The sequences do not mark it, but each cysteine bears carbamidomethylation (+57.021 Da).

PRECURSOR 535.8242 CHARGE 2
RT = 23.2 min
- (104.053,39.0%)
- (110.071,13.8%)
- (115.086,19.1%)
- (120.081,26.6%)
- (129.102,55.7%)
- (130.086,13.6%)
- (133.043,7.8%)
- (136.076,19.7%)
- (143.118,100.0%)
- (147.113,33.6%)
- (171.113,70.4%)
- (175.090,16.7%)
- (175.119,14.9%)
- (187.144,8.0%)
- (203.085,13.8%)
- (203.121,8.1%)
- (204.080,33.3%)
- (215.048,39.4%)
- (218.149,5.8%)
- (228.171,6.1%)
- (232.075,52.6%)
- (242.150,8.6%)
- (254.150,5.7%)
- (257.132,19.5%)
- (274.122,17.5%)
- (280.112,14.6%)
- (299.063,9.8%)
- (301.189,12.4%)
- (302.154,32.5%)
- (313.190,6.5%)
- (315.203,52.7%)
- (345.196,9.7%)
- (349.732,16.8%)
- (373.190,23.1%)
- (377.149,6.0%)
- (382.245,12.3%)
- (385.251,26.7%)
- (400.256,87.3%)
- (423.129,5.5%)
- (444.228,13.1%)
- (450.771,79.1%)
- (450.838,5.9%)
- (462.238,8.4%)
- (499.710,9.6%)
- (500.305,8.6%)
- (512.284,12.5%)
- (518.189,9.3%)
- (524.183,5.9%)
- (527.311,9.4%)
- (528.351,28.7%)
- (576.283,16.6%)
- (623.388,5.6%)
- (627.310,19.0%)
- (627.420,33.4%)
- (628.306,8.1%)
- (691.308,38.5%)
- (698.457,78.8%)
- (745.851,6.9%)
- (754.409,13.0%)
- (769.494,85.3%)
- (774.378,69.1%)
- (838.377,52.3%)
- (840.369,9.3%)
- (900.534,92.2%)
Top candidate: AVMAAVKPGVK
Est. probability: 99%
PTMs: none | Formula: C48H87N13O12S | Calculated monoisotopic mass: 1069.6318 Da | Error: +1.9 ppm | Explained intensity: 60% | Cleavages seen: 8 of 10 | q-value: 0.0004 | Precursor neutral mass: 1069.634 Da
Marked peaks: 147.113: y1, 400.256: y4, 528.351: y5, 627.420: y6, 698.457: y7, 349.732: y7^2+, 769.494: y8, 385.251: y8^2+, 900.534: y9, 450.771: y9^2+, 500.305: y10^2+, 171.113: b2, 302.154: b3, 373.190: b4, 444.228: b5, 129.102: y1-18, 130.086: y1-17, 228.171: y2-18, 382.245: y4-18, 143.118: a2, 345.196: a4, 527.311: p-17^2+, 175.090: int(MA-28), 203.085: int(MA), 242.150: int(AAV), 254.150: int(PGV), 274.122: int(MAA), 104.053: imm. M

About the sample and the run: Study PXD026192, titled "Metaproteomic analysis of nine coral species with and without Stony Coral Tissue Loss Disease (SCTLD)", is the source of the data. Experimental condition: organism: Meandrina meandrites; material: coral nubbin (tissue with skeleton). The proteins had been digested by trypsin. MS/MS acquired on Orbitrap Fusion Lumos.